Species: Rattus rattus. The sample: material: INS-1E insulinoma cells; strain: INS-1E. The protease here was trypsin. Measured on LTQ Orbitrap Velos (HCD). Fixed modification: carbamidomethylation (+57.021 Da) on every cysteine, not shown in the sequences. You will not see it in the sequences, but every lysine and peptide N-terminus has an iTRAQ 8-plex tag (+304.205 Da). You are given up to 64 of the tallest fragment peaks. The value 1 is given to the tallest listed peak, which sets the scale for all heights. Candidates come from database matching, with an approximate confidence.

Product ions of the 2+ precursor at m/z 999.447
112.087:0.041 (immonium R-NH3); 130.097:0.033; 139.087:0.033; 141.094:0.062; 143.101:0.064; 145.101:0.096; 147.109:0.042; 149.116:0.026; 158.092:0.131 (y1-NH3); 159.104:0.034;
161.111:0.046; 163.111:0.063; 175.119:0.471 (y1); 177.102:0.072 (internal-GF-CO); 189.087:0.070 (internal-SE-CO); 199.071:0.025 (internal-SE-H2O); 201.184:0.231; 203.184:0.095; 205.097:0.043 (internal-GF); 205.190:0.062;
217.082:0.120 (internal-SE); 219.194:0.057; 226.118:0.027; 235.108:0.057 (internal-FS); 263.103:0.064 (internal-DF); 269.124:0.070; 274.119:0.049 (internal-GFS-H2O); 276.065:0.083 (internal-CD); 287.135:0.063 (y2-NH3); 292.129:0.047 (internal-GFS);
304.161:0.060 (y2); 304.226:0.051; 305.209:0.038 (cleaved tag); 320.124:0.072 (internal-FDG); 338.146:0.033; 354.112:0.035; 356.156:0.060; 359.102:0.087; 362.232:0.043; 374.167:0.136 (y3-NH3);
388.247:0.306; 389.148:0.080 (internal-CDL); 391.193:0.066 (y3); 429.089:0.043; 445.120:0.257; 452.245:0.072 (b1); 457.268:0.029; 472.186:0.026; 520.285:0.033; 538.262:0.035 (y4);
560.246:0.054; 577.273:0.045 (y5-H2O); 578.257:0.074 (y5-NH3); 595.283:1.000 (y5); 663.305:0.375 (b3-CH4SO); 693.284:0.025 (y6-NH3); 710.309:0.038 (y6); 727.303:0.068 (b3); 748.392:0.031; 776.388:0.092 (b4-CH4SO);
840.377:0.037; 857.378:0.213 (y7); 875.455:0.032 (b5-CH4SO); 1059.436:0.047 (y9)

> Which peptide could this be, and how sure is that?
M[Oxidation]CDLVSDFDGFSER
Estimated probability: 0.99

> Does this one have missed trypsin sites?
No missed sites.

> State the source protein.
Adenylosuccinate synthetase isozyme 2 (Adss2, A6JGD7, Rattus norvegicus), residues 181 to 194.

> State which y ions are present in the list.
y1, y2, y3, y4, y5, y6, y7 and y9.

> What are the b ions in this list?
b1 and b3.